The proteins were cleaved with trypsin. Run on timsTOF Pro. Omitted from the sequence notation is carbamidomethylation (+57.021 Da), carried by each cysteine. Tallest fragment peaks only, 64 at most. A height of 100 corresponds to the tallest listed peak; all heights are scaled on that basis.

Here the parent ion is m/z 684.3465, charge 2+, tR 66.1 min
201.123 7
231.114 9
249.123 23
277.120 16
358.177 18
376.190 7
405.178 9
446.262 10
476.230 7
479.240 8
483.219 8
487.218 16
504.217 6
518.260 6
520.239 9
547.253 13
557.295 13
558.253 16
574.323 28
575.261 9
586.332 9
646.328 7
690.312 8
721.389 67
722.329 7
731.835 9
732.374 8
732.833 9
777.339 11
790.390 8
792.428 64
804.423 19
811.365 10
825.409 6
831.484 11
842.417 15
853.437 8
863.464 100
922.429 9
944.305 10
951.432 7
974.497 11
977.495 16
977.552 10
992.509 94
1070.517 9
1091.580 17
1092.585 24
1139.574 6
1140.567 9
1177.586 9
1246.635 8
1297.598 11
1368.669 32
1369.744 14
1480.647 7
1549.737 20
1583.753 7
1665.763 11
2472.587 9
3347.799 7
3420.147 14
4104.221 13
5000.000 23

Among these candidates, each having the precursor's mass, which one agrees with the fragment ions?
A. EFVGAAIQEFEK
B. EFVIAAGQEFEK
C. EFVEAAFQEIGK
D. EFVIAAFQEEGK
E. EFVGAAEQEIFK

C, namely EFVEAAFQEIGK. b and y ions with a match: 4 for A, 4 for B, 10 for C, 4 for D and 4 for E.

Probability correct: 0.99
Labelled peaks: a2 249.123, b2 277.120, b3-18 358.177, b3 376.190, internal FQE 405.178, y4 446.262, b4-18 487.218, internal FQEI 518.260, y5-17 557.295, b5-18 558.253, y5 574.323, y6 721.389, y7 792.428, y8 863.464, b8 922.429, y9-18 974.497, y9 992.509, y10 1091.580